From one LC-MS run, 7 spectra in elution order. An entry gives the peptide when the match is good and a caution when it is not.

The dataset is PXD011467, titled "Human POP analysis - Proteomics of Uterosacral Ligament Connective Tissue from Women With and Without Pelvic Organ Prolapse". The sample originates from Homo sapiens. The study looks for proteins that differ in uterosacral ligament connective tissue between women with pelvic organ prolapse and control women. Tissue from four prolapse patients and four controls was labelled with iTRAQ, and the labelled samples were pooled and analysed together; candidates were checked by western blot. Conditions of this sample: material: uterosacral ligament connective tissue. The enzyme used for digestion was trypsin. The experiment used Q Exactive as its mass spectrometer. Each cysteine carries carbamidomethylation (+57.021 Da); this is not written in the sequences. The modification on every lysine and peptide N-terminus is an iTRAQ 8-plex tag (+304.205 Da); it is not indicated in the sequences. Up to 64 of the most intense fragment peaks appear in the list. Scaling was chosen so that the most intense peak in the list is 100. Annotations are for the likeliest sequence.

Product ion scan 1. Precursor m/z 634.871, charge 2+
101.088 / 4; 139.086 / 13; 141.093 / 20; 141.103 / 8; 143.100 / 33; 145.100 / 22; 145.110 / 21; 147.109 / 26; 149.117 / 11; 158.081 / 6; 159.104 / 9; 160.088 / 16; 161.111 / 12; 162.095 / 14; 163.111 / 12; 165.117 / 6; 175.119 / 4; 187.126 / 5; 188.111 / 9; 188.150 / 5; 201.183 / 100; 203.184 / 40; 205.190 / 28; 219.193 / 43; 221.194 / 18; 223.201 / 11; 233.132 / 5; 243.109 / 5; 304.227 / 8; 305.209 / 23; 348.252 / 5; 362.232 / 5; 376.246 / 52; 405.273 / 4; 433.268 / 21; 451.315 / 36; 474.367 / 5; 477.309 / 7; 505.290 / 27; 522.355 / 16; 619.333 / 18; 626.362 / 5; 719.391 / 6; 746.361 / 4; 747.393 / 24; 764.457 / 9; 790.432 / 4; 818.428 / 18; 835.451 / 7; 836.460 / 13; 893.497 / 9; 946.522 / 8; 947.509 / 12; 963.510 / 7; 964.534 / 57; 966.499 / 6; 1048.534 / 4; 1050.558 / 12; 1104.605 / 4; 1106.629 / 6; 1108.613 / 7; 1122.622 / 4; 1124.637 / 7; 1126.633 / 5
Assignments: -
Leading candidate: no reliable match

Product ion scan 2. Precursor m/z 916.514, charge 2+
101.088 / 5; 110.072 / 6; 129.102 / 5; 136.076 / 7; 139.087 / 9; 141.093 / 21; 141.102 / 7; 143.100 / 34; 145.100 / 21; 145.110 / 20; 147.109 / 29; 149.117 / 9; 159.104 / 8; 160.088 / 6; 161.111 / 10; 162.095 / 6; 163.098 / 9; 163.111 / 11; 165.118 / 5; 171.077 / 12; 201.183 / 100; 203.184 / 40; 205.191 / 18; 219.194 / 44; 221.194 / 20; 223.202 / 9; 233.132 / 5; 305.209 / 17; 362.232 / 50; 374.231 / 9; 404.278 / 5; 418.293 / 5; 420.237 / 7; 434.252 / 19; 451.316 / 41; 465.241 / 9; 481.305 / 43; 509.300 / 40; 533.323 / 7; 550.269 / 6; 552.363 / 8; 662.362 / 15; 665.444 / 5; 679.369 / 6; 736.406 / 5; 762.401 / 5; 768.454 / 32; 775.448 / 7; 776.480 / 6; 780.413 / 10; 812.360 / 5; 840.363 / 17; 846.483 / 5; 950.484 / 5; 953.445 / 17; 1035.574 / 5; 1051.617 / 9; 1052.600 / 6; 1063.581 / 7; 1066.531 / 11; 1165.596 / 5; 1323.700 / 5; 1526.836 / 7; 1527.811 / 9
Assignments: 136.08 -> Imm-Y, 305.21 -> intact tag, 434.25 -> b1, 451.32 -> y1, 533.32 -> b2, 662.36 -> b3, 775.45 -> b4, 846.48 -> b5
Leading candidate: EVEIAYSDVAK
Conf.: 70%
Also possible: nothing close
Likely co-fragmented peptide: CCSGAIIVLTK (2+, m/z 915.52): 552.36 -> y2, 665.44 -> y3, 840.36 -> b5, 953.45 -> b6, 1066.53 -> b7, 1165.60 -> b8

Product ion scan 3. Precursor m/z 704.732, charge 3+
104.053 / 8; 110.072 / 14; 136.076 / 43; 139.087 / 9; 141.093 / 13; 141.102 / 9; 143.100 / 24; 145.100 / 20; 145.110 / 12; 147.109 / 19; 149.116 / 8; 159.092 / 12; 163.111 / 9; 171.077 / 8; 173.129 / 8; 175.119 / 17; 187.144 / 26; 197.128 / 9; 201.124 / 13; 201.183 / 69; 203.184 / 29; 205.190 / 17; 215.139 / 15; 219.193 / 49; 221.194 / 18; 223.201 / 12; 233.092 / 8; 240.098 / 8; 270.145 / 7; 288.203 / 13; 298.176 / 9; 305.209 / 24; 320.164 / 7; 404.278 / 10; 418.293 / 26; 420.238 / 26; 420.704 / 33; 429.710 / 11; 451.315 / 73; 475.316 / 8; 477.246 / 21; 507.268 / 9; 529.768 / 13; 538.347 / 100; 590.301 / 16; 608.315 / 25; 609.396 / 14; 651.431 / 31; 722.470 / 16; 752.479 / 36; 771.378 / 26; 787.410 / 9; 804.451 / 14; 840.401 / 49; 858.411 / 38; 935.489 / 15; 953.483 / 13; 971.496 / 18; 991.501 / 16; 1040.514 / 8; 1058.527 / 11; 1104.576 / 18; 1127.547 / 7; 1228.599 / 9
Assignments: 104.05 -> Imm-M, 305.21 -> intact tag, 418.29 -> b1, 451.32 -> y1, 475.32 -> b2, 538.35 -> y2, 609.40 -> y3, 722.47 -> y4, 787.41 -> b6-NH3, 804.45 -> b6, 935.49 -> b7
Leading candidate: IGNTGGMLDNILASK
Conf.: 90%
Also possible: nothing close
PTMs: only the fixed ones; Cleavages seen: 8 of 14; Protein: ATP-citrate synthase (ACLY, P53396); Residues the ladder does not order: N3-G6, L8-I11
Likely co-fragmented peptide: DSTYSLSSTLTLSK (3+, m/z 704.39): 507.27 -> b2, 608.32 -> b3, 651.43 -> y3, 752.48 -> y4, 771.38 -> b4, 858.41 -> b5, 971.50 -> b6, 1058.53 -> b7

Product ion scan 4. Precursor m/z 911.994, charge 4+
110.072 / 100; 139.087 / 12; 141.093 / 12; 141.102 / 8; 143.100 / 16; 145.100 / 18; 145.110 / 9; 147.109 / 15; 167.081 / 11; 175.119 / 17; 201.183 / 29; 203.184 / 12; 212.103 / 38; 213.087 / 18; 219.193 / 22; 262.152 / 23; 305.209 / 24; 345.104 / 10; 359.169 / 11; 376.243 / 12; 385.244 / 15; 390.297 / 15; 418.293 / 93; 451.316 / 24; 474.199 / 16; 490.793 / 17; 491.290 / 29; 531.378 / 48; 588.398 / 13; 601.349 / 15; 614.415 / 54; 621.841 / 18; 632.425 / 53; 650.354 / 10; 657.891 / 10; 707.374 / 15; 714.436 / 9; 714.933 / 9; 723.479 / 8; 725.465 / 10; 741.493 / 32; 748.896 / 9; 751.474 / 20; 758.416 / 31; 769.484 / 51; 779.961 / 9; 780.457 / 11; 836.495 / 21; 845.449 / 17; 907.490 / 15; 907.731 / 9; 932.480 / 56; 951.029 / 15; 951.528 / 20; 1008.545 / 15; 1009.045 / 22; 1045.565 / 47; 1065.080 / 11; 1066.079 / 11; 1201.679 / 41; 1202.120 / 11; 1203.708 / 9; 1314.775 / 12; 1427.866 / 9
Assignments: -
Leading candidate: unknown

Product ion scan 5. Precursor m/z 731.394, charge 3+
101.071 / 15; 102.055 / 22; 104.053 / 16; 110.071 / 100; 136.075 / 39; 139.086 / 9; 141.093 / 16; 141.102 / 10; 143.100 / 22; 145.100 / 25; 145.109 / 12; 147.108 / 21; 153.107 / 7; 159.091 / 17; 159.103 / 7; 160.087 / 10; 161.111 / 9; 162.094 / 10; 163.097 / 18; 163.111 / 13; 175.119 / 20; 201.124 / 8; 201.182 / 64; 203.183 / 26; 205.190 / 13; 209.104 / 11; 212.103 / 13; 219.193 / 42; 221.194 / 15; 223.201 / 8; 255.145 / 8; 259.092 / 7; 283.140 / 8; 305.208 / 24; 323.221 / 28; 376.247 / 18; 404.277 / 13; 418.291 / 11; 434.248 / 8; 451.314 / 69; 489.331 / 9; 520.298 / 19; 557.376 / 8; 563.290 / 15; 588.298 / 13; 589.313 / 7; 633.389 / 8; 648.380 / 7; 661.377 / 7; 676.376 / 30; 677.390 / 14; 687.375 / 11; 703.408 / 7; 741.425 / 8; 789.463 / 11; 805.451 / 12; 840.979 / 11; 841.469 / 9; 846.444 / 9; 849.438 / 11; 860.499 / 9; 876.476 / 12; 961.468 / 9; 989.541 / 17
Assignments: -
Leading candidate: no confident match

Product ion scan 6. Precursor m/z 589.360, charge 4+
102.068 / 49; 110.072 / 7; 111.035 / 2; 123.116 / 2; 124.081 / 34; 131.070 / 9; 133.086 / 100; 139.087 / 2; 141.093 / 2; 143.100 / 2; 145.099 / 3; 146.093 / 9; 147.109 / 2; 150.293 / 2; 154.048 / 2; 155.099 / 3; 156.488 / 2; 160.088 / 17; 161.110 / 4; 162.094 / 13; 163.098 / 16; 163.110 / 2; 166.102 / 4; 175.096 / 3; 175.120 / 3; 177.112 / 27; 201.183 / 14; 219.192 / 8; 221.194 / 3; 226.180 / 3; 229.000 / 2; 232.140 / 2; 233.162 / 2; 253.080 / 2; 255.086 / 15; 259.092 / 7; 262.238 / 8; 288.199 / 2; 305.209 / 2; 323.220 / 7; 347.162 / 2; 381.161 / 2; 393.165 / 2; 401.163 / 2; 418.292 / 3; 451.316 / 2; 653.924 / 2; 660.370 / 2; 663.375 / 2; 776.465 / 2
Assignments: -
Leading candidate: not identified

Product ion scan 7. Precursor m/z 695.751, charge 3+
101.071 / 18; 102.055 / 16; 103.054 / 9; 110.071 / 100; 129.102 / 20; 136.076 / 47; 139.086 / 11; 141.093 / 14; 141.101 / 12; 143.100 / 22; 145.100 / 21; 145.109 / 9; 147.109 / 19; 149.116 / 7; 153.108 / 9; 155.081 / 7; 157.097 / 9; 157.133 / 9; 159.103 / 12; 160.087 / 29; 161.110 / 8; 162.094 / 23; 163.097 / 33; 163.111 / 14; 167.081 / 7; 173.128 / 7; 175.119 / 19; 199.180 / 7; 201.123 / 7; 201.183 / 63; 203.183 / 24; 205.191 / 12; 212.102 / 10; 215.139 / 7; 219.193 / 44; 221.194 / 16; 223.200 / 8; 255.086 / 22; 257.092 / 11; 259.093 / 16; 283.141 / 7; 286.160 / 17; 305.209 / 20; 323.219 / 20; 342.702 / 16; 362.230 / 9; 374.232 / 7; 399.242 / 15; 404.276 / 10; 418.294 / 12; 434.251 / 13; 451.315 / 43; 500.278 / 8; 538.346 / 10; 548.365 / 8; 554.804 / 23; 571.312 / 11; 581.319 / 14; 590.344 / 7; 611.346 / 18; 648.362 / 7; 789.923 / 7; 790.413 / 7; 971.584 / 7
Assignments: -
Leading candidate: no confident match